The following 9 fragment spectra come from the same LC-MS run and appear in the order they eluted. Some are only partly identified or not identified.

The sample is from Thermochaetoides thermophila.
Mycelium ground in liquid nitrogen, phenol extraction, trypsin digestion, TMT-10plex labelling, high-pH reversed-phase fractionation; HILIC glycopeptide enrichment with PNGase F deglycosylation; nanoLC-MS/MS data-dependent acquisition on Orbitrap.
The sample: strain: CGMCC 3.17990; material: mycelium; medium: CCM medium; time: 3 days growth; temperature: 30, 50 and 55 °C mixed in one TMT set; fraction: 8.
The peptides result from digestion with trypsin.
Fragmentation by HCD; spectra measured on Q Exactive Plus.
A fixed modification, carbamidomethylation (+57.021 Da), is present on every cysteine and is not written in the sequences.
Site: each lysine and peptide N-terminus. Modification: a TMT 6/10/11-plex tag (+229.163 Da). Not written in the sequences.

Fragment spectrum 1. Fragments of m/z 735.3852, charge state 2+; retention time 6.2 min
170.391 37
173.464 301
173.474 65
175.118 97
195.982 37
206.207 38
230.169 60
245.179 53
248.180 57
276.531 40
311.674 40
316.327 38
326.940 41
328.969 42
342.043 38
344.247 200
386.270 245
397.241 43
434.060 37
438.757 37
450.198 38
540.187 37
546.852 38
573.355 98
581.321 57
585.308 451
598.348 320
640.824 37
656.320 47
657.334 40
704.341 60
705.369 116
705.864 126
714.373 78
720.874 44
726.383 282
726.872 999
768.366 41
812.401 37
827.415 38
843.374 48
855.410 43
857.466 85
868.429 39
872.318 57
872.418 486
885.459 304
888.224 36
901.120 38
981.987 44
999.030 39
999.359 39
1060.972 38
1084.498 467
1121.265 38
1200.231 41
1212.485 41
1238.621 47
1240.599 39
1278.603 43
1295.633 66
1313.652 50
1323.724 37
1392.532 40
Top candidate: RPDSAEPGAGAGR
How sure: moderate, 65%
Peaks accounted for: 175.118: y1, 230.169: whole tag, 386.270: b1, 581.321: b3-NH3, 585.308: y7, 598.348: b3, 726.383: parent-H2O(2+), 726.872: parent-NH3(2+), 768.366: y9-NH3, 857.466: a6, 868.429: b6-NH3, 872.418: y10, 885.459: b6, 1084.498: y12, 1238.621: b11

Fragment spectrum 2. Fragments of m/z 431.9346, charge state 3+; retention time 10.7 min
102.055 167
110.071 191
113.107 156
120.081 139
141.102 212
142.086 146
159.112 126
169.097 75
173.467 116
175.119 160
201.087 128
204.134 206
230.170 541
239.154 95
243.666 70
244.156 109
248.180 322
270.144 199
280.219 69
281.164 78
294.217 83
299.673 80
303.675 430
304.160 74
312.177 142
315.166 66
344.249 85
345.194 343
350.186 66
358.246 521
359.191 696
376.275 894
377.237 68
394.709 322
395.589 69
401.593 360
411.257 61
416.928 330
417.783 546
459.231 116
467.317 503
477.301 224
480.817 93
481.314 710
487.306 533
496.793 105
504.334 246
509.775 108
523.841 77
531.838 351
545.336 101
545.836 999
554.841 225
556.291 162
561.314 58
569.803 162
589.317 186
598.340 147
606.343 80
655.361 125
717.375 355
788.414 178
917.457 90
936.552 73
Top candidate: no reliable match

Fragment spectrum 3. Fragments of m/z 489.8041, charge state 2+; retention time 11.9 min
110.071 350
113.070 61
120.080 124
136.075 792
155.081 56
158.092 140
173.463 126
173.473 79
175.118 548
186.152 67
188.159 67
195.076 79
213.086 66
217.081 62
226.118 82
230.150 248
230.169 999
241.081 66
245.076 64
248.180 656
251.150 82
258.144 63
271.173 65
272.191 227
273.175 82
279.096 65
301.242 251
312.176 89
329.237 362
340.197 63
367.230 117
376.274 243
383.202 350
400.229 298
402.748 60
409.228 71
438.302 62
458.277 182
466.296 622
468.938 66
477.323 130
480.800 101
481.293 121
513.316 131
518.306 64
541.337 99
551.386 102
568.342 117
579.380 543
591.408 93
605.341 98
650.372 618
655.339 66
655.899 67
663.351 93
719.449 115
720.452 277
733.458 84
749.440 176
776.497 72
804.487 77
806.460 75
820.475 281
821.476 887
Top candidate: VHLPGAR
How sure: moderate, 65%
Peaks accounted for: 110.071: Imm-H, 158.092: y1-NH3, 175.118: y1, 226.118: PGA internal, 230.169: whole tag, 301.242: a1, 329.237: b1, 367.230: b5(2+), 383.202: y4-NH3, 400.229: y4, 402.748: b6(2+), 438.302: a2, 466.296: b2, 480.800: parent-H2O(2+), 481.293: parent-NH3(2+), 513.316: y5, 551.386: a3, 579.380: b3, 650.372: y6, 733.458: b5, 776.497: a6, 804.487: b6

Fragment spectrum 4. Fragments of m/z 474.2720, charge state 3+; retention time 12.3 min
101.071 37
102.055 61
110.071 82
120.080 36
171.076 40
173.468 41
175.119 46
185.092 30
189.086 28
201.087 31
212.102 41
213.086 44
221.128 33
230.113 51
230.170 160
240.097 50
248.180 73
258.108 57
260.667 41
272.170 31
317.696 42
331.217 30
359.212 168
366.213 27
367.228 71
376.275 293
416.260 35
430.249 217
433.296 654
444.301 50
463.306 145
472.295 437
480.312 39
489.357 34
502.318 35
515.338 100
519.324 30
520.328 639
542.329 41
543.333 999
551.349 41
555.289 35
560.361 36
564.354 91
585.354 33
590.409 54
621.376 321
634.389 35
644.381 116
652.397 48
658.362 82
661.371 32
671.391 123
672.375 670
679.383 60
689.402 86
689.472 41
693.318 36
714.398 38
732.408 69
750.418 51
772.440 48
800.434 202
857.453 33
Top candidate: ELAEQTSGK
How sure: very high, 99%
Modifications: only the fixed ones
Mass error: -2.3 ppm
Matched intensity: 73%
Taxon: Chaetomium thermophilum
Peaks accounted for: 101.071: Imm-Q, 102.055: Imm-E, 171.076: TS-H2O internal, 189.086: TS internal, 201.087: AE internal, 212.102: QT-H2O internal, 230.113: QT internal, 230.170: whole tag, 240.097: EQ-H2O internal, 258.108: EQ internal, 260.667: y3(2+), 331.217: a1, 359.212: b1, 366.213: y5-H2O(2+), 376.275: y1, 433.296: y2, 444.301: a2, 472.295: b2, 502.318: y3-H2O, 515.338: a3, 520.328: y3, 543.333: b3, 621.376: y4, 644.381: a4, 672.375: b4, 732.408: y5-NH3, 772.440: a5, 800.434: b5
Probably co-isolated: HLATLNQAAVR (3+), giving 175.119: y1, 416.260: y4, 480.312: b2, 551.349: b3, 652.397: b4, 658.362: y6

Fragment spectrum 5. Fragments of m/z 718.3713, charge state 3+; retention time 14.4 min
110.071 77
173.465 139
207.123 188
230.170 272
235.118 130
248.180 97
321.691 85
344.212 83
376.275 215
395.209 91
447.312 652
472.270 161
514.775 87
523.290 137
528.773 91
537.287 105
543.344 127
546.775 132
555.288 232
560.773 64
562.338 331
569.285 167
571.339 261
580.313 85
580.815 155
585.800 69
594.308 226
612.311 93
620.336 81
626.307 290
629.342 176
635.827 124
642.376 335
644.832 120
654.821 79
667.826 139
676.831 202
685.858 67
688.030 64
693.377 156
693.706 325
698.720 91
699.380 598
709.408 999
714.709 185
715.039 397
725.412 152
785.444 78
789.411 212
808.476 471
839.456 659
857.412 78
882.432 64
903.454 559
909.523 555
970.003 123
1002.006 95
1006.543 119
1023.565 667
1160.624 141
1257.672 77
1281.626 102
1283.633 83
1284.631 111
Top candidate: no reliable match

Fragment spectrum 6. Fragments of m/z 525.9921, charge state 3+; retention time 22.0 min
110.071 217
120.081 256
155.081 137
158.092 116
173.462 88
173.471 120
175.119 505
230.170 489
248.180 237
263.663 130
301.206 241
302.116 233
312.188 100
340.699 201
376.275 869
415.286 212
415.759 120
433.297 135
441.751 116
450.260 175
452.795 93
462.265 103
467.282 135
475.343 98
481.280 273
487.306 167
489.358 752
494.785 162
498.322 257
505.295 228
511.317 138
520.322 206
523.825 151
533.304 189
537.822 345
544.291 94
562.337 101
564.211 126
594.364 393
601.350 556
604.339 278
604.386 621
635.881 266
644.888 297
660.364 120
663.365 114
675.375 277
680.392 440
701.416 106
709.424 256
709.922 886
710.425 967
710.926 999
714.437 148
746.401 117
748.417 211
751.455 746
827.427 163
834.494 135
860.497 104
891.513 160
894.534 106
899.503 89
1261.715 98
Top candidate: KENMLLTLR
How sure: high, 90%
Modifications: only the fixed ones
Mass error: -2.5 ppm
Matched intensity: 18%
Taxon: Chaetomium thermophilum
Peaks accounted for: 158.092: y1-NH3, 175.119: y1, 230.170: whole tag, 415.759: b3(2+), 481.280: b4(2+), 520.322: parent-NH3(3+), 537.822: b5(2+), 594.364: b6(2+), 635.881: b7-H2O(2+), 644.888: b7(2+), 860.497: y7
Probably co-isolated: APQPGM[+15.9949]FDLK (3+), giving 376.275: y1, 489.358: y2, 604.386: y3, 680.392: b5, 751.455: y4, 827.427: b6

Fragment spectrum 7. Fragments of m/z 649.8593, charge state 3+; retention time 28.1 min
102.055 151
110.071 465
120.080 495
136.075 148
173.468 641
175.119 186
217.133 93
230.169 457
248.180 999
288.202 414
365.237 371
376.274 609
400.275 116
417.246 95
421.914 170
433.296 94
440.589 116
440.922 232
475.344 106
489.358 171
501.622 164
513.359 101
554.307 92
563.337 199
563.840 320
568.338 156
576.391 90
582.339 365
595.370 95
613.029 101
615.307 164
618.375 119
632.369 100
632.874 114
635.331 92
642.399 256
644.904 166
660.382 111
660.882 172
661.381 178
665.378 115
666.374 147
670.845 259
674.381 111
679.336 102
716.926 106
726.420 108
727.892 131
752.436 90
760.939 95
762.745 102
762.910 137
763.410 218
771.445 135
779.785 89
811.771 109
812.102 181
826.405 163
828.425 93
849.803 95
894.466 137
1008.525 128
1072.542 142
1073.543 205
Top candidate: no confident match

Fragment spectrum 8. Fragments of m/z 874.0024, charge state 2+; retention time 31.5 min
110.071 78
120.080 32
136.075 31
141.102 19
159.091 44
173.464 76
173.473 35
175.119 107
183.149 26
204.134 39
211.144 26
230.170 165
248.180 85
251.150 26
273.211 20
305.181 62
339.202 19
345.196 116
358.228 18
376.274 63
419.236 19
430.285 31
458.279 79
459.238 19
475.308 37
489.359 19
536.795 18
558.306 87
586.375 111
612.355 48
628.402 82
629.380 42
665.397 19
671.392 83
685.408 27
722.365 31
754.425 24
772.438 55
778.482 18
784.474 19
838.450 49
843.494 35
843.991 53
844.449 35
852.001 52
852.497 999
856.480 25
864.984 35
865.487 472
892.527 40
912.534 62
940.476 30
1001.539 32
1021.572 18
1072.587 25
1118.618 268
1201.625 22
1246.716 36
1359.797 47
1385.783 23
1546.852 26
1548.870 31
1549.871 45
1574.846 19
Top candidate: no peptide assigned

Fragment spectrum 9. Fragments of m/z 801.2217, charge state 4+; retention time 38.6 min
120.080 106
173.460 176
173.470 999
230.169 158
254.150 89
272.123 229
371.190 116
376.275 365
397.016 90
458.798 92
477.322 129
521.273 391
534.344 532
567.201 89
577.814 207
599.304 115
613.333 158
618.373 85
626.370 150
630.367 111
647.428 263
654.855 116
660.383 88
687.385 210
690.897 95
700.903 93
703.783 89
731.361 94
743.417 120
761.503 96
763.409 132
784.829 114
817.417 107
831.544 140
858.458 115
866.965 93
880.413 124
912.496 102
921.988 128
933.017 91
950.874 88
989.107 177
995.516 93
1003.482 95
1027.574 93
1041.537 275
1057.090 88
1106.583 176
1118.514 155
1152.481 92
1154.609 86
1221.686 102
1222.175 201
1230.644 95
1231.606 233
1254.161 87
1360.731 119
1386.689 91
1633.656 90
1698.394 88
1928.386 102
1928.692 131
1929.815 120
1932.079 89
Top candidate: VEATGPQEIATQALKDFIAIIGTK
How sure: very high, 99%
Modifications: only the fixed ones
Mass error: -1.6 ppm
Matched intensity: 29%
Taxon: Chaetomium thermophilum
Peaks accounted for: 120.080: Imm-F, 230.169: whole tag, 371.190: QEI internal, 376.275: y1, 477.322: y2, 534.344: y3, 630.367: b4, 647.428: y4, 687.385: b5, 831.544: y6, 912.496: b7, 989.107: y14(2+), 1041.537: b8, 1221.686: b19(2+)